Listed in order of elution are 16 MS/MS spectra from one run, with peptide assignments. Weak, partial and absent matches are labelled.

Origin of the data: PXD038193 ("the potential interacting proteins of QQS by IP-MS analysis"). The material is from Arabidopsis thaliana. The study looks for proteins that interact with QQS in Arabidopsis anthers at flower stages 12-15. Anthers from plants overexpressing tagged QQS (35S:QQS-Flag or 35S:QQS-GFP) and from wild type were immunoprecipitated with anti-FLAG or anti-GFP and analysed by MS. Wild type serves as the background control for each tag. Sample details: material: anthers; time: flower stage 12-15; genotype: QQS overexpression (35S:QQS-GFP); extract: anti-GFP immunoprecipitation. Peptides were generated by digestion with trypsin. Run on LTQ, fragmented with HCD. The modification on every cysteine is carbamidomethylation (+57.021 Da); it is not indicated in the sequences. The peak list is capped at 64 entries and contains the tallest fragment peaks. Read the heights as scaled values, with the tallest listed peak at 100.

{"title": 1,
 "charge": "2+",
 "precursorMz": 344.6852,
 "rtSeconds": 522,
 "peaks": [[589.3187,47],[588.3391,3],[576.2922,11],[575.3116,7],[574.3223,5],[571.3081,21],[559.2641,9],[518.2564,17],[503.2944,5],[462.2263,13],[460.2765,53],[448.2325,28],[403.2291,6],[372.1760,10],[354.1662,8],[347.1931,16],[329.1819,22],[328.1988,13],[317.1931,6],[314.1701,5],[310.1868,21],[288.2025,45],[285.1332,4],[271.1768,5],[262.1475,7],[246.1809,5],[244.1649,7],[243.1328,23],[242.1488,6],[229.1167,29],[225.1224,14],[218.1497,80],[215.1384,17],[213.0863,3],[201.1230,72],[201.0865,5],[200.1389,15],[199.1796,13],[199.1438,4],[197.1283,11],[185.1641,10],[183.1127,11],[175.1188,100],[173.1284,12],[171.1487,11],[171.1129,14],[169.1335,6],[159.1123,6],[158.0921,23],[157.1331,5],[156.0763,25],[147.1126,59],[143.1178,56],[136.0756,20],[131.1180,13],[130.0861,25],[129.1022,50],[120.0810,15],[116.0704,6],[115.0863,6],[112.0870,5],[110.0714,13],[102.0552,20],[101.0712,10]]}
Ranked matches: no peptide assigned

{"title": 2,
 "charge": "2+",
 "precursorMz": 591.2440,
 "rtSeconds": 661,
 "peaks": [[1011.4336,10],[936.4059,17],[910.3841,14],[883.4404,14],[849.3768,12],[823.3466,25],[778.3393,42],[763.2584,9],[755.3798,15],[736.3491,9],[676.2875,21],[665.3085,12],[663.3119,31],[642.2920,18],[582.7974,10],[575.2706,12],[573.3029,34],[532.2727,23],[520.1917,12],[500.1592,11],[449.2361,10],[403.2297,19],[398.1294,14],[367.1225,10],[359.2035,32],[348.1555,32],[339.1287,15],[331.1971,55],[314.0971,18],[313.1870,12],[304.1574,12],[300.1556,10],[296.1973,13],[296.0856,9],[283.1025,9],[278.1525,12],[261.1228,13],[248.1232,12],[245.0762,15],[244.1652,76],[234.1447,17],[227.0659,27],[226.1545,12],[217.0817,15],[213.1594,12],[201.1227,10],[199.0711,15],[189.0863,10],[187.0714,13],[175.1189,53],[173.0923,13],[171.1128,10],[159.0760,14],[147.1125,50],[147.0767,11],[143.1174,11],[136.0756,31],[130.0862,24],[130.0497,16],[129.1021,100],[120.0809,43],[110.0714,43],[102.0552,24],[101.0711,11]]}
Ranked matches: no peptide assigned

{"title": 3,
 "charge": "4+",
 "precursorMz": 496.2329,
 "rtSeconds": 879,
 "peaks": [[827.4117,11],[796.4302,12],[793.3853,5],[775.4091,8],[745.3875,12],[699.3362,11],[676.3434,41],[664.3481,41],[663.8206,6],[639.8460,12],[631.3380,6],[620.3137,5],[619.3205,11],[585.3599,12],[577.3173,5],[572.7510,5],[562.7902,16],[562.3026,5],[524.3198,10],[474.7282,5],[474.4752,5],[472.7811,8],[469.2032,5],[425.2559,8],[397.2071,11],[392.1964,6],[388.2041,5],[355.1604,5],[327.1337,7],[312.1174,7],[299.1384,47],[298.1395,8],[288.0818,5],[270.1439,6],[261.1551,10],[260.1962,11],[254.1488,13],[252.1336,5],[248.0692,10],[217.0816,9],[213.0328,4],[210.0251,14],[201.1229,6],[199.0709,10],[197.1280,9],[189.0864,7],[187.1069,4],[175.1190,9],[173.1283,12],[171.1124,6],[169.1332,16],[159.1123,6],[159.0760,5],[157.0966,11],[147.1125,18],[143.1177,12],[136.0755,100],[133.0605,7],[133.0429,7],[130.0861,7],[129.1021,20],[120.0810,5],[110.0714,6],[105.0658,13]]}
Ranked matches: unassigned

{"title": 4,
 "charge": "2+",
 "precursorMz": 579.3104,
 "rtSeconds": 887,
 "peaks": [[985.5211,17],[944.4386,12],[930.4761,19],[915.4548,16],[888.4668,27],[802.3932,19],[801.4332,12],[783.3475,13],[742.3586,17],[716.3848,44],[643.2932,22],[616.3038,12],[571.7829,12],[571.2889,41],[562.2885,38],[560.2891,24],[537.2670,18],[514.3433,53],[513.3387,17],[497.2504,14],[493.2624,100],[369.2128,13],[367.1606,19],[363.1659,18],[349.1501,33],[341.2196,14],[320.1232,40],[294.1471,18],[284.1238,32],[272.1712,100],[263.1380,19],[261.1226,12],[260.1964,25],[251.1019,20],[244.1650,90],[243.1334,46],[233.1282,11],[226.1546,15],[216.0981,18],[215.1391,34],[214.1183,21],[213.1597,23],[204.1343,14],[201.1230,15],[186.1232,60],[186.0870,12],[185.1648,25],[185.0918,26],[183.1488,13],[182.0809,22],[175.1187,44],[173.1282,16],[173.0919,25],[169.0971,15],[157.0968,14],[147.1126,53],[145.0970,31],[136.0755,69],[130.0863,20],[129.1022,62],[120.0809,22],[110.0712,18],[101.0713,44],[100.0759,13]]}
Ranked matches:
* ATPSETEVVPK, probability 70%
Annotated peaks: y1-18 at 129.1022, y1-17 at 130.0863, a2 at 145.0970, y1 at 147.1126, b2 at 173.0919, y2-18 at 226.1546, y2 at 244.1650, y9^2 at 493.2624, int. PSETEV at 643.2932, y7 at 801.4332, y8 at 888.4668, y9 at 985.5211

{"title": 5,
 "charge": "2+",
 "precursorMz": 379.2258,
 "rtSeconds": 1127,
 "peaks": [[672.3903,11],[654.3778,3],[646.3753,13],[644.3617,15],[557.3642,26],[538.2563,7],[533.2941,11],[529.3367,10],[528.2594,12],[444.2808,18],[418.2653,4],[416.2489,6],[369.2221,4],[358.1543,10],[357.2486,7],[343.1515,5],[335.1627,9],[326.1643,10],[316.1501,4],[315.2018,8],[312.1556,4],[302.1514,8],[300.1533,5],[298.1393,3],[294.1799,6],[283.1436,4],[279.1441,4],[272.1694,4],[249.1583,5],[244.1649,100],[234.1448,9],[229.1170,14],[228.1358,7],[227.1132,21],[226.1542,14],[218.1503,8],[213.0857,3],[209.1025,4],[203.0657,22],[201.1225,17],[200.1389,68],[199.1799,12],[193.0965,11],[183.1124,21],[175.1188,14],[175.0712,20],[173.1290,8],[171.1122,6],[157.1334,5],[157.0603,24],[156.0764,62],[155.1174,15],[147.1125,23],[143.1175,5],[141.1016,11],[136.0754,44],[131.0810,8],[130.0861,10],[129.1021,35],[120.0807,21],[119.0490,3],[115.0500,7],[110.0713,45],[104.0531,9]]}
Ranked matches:
* LDLTAPK, probability 95%
Annotated peaks: y1-18 at 129.1021, y1-17 at 130.0861, y1 at 147.1125, a2 at 201.1225, y2-18 at 226.1542, b2 at 229.1170, y2 at 244.1649, y3 at 315.2018, y4 at 416.2489, y5 at 529.3367, y6 at 644.3617

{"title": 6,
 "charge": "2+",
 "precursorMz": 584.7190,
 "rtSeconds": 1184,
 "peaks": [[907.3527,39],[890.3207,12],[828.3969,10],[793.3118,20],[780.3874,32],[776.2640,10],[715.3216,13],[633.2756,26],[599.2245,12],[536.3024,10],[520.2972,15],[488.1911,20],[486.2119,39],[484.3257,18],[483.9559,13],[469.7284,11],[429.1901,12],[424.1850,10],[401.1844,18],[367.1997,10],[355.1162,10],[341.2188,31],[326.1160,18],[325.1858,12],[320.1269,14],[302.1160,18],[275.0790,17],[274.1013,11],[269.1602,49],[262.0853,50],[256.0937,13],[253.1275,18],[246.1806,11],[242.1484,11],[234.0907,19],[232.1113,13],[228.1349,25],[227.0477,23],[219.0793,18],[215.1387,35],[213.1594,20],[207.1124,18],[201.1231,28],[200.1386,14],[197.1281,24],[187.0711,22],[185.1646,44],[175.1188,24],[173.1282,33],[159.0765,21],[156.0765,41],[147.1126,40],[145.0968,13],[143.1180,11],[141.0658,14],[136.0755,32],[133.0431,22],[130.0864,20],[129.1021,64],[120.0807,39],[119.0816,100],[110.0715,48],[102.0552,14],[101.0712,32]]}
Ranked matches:
* TCNCFGCHI, probability 98%
Annotated peaks: Imm-H at 110.0715, Imm-F at 120.0807, Imm-C(cam) at 133.0431, a2 at 234.0907, b2 at 262.0853, y2 at 269.1602, int. GCH at 355.1162, y3 at 429.1901, y4 at 486.2119, y5 at 633.2756, y6 at 793.3118, y7-17 at 890.3207, y7 at 907.3527

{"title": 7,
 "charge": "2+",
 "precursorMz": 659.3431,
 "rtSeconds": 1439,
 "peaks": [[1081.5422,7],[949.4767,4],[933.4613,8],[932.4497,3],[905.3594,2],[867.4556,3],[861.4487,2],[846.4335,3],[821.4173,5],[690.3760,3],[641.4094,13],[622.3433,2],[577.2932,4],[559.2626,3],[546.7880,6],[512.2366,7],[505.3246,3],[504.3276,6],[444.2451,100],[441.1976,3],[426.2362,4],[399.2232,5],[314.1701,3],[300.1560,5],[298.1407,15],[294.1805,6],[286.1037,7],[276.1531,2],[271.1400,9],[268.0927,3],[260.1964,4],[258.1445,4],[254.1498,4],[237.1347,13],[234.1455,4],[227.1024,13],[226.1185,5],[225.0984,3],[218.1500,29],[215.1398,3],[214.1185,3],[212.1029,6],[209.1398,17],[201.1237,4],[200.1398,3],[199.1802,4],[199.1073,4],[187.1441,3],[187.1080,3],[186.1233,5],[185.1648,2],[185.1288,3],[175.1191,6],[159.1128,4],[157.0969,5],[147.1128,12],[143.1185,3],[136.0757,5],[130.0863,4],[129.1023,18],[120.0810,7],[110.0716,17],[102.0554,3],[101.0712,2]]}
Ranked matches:
* HVSVLYDVEEK, probability 20%
* KESVDIVEEAAK, probability 10%
Annotated peaks under the best match: Imm-E at 102.0554, Imm-H at 110.0716, y1-18 at 129.1023, y1-17 at 130.0863, Imm-Y at 136.0757, y1 at 147.1128, a2 at 209.1398, b2 at 237.1347, y2-18 at 258.1445, y2 at 276.1531, y9 at 1081.5422

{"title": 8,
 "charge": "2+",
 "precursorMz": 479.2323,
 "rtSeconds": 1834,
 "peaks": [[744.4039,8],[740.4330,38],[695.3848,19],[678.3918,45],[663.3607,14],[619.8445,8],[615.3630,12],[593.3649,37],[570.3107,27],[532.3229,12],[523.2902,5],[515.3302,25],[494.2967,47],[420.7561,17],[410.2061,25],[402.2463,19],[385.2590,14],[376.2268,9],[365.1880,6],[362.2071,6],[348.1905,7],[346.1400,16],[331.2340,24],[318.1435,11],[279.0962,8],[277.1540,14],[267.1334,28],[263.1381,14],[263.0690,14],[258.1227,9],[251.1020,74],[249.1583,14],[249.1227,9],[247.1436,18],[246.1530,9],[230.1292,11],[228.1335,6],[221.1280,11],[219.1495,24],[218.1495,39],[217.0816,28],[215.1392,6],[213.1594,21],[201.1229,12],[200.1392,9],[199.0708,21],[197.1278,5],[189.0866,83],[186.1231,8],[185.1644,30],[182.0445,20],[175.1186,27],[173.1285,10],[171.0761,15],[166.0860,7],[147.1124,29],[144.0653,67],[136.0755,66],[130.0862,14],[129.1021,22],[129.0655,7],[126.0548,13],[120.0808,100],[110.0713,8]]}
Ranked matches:
* DM[+15.9949]YFPIR, probability 45%
Annotated peaks: Imm-F at 120.0808, Imm-Y at 136.0755, y1 at 175.1186, b2-64 at 199.0708, b2 at 263.0690, y3 at 385.2590, y4 at 532.3229, y5 at 695.3848

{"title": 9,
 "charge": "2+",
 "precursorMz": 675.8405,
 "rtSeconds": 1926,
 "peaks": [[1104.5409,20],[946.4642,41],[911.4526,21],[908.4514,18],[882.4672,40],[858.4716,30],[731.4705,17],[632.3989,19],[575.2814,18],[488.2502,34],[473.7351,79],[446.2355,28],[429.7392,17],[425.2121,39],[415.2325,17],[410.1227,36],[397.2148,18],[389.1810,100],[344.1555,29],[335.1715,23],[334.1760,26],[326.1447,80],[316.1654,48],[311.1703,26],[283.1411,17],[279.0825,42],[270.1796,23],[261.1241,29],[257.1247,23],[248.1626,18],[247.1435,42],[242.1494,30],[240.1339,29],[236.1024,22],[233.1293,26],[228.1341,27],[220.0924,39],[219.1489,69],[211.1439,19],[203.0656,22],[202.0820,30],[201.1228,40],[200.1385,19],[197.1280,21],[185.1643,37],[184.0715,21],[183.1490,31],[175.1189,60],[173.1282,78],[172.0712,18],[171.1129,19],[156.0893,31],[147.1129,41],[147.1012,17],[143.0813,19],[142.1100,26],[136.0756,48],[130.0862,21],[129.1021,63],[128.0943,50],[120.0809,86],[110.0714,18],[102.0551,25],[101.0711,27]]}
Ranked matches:
* VFSAPM[+15.9949]GEILDR, probability 70%
Annotated peaks: Imm-E at 102.0551, Imm-F at 120.0809, y1 at 175.1189, a2 at 219.1489, b2 at 247.1435, b3-18 at 316.1654, b3 at 334.1760, y7^2 at 425.2121, y8^2 at 473.7351, y8-64 at 882.4672, y8 at 946.4642, y10 at 1104.5409

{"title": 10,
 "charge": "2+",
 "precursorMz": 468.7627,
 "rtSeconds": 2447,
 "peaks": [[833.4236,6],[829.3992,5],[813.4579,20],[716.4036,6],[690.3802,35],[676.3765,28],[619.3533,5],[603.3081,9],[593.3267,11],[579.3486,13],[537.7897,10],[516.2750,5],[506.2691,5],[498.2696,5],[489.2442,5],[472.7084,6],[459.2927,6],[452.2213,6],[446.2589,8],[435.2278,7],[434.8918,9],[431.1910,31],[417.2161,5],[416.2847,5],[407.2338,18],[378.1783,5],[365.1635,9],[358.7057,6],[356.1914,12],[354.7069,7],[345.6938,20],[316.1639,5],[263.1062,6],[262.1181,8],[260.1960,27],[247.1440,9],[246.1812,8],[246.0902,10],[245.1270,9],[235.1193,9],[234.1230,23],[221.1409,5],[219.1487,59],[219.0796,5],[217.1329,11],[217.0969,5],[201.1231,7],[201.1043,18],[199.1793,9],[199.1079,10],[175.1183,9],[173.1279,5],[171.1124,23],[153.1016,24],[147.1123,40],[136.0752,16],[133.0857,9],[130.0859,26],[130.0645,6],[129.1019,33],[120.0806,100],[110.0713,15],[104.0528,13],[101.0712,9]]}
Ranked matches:
* FVPFADLK, probability 85%
Annotated peaks: Imm-F at 120.0806, y1-18 at 129.1019, y1-17 at 130.0859, y1 at 147.1123, a2 at 219.1487, b2 at 247.1440, y2 at 260.1960, int. PFA at 316.1639, y6^2 at 345.6938, int. PFAD at 431.1910, y4 at 446.2589, y5 at 593.3267, y6 at 690.3802

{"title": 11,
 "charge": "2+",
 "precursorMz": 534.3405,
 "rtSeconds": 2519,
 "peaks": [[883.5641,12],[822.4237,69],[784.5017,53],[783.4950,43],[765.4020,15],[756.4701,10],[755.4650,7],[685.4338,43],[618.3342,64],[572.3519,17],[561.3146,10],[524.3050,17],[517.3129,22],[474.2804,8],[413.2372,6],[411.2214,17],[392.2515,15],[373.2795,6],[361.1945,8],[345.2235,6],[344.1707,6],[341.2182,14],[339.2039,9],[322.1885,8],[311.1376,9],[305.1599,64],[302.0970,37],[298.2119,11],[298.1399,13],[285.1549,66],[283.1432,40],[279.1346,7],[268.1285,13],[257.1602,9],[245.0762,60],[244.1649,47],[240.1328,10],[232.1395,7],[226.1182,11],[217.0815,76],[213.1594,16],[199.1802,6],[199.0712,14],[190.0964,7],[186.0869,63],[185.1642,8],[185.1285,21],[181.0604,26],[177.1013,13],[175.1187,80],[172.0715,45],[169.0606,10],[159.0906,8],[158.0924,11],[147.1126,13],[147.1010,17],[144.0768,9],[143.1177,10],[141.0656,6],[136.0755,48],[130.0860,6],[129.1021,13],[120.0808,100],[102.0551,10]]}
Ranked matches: none found
Seems to contain ions of: DEGFGSLWR (2+, m/z 533.75): y1 at 175.1187, b2 at 245.0762, b3 at 302.0970, y3 at 474.2804, y4 at 561.3146, y5 at 618.3342, y6 at 765.4020, y7 at 822.4237

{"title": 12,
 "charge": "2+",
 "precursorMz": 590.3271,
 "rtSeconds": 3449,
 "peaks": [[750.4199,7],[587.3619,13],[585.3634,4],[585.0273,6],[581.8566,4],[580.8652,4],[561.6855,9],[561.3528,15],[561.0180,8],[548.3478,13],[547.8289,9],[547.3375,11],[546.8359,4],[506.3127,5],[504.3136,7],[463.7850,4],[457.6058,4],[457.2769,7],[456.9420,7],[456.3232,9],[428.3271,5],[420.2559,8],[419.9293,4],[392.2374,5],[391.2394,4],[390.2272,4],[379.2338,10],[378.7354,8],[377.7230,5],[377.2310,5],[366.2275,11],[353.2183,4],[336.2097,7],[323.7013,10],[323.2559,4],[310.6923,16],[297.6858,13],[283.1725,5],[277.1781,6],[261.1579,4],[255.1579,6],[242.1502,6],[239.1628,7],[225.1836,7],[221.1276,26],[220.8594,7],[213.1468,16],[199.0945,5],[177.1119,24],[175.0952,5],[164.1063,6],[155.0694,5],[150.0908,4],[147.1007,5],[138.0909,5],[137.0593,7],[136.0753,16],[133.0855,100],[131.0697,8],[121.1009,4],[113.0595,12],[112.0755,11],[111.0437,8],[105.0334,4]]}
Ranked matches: no peptide assigned

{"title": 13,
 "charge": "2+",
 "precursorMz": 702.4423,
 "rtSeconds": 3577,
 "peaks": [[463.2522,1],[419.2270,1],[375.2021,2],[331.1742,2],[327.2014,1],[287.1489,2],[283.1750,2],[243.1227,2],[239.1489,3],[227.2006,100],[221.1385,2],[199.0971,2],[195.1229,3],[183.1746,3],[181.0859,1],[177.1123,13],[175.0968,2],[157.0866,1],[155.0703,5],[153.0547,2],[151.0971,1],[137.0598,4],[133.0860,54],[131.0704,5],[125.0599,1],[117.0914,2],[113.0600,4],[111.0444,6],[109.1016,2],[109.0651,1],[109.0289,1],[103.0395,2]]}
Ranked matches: unassigned

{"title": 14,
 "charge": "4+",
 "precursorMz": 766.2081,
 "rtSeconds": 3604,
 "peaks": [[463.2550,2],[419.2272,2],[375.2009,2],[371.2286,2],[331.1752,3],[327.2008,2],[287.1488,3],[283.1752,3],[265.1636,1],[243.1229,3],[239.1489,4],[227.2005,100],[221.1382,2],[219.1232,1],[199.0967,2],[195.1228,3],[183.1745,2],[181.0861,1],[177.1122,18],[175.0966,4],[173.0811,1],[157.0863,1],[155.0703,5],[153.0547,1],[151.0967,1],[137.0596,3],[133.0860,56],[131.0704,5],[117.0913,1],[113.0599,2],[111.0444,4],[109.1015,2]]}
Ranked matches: not identified

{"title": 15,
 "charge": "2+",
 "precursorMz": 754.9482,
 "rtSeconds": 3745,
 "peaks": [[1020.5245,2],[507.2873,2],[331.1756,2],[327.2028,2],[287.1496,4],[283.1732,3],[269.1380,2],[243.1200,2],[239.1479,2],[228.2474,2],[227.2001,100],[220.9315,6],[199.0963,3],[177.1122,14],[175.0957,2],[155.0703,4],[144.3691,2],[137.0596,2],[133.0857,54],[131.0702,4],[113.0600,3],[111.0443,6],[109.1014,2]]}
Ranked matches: not identified

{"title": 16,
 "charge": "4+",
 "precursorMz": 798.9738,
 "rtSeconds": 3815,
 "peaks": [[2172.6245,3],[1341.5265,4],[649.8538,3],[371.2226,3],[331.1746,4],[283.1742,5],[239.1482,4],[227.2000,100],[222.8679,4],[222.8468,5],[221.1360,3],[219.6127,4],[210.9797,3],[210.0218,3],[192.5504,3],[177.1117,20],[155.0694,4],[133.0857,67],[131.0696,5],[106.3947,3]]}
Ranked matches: no reliable match